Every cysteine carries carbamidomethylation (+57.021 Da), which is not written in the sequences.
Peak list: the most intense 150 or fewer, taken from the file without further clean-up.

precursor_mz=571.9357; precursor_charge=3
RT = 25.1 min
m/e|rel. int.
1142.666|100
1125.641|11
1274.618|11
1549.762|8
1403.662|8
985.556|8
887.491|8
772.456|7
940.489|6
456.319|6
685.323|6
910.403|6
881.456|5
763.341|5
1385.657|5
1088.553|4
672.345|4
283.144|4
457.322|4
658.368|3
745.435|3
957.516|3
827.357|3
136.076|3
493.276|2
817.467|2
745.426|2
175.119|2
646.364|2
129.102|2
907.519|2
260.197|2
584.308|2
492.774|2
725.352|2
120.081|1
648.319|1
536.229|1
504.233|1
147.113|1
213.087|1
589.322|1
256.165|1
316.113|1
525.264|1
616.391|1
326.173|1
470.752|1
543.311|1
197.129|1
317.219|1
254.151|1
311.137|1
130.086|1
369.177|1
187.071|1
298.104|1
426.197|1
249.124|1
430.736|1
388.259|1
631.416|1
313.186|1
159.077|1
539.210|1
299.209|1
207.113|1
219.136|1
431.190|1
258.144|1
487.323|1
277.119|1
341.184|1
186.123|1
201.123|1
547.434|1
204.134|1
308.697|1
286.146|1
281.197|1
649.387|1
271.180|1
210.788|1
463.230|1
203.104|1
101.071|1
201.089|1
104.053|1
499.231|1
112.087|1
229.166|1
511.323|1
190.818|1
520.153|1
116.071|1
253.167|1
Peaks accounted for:
* 104.05 = M immonium
* 112.09 = R-NH3 immonium
* 120.08 = F immonium
* 136.08 = Y immonium
* 175.12 = y1
* 283.14 = a2
* 308.70 = y5^2+
* 311.14 = b2
* 430.74 = y7^2+
* 470.75 = y8-NH3^2+
* 616.39 = y5
* 745.44 = y6
* 940.49 = y8-NH3
* 957.52 = y8
* 1088.55 = y9
* 1274.62 = y11
* 1385.66 = y12-H2O
* 1403.66 = y12
Rank 1: YFEGEMPDEATIRR
Estimated probability: 90%
Modified residues: none | Intensity explained: 19% | Cleavages seen: 8 of 13 | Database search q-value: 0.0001 | Source protein: Elongation factor G, chloroplastic (CHLRE_02g076250v5, A0A2K3E076) | Taxon: Chlamydomonas reinhardtii | Measured neutral mass: 1712.785 Da | Stretches of unproven order: Y1-F2, G4-E5, A10-R13

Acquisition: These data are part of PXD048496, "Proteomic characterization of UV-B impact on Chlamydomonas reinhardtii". The biological source of the sample is Chlamydomonas reinhardtii. The proteins had been digested by trypsin. What were the spectra measured on? Q Exactive HF.